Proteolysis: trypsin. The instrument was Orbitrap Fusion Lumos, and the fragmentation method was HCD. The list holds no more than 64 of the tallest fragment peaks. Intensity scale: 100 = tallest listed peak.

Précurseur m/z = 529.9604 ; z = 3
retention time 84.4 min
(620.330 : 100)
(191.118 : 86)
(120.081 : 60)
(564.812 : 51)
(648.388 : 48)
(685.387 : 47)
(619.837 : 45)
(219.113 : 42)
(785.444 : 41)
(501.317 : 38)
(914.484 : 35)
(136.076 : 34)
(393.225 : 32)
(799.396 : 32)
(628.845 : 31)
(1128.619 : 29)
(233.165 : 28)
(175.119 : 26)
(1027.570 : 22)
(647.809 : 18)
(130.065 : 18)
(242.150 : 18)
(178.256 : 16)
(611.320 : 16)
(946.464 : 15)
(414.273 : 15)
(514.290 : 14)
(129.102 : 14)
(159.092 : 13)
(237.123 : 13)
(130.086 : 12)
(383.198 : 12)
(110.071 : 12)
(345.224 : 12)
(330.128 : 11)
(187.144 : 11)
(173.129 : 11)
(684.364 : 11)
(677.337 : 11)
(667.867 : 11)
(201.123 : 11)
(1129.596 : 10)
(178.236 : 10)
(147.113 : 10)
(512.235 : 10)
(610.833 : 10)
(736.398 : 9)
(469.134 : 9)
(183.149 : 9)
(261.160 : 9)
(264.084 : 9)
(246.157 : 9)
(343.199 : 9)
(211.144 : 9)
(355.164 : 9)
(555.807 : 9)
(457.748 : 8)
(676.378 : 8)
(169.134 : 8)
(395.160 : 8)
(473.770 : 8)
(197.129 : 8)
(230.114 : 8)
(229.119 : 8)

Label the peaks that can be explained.
175.119 y1 +R, 246.157 y2 +A, 345.224 y3 +V, 501.317 y5 +GV, 648.388 y6 +F, 785.444 y7 +H, 393.225 y7²⁺, 914.484 y8 +E, 457.748 y8²⁺, 1027.570 y9 +L, 514.290 y9²⁺, 1128.619 y10 +T, 564.812 y10²⁺, 628.845 y11²⁺ +Q, 685.387 y12²⁺ +I, 219.113 b2 +AF, 555.807 y10-H2O²⁺, 619.837 y11-H2O²⁺, 620.330 y11-NH3²⁺, 676.378 y12-H2O²⁺, 191.118 a2, 230.114 int. QT, 233.165 int. FI-CO, 242.150 int. IQ, 261.160 int. FI, 343.199 int. IQT, 110.071 H immonium, 120.081 F immonium

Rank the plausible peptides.
- AFIQTLEHFGVVAR | 0.99